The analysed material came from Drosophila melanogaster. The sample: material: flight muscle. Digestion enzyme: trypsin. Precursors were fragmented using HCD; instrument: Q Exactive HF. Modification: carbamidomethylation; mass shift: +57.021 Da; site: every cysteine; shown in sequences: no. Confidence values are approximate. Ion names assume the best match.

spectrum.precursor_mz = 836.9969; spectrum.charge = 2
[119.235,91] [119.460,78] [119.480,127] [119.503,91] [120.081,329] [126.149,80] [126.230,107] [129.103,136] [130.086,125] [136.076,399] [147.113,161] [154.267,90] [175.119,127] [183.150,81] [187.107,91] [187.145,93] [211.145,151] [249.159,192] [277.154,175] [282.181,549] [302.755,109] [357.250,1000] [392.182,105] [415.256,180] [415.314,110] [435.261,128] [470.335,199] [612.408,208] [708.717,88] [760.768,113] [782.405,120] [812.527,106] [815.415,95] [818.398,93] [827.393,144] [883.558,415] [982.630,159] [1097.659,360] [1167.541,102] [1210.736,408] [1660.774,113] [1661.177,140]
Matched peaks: {"y3": 357.25, "b3-H2O": 282.18, "y9": 883.56, "y12": 1210.74, "imm(Y)": 136.08, "y11": 1097.66, "y6": 612.41, "y4": 470.34, "int. LY-CO": 249.16, "int. LY": 277.15, "y1": 147.11, "y10": 982.63, "int. LP": 211.15, "y1-H2O": 129.10, "y1-NH3": 130.09, "y8": 812.53, "int. YLD": 392.18, "b2": 187.11, "int. LP-CO": 183.15}
Plausible peptides:
1. VSLYLDVATVAALPLK (0.99)
Mods: none
Calculated monoisotopic mass: 1671.9811 Da
Bond coverage: 10 of 15
Protein match: Granny smith, isoform F (grsm, A0A0C4FEI8)
Order not shown by the fragments: V1-S2, L3-Y4, T9-V10, P14-L15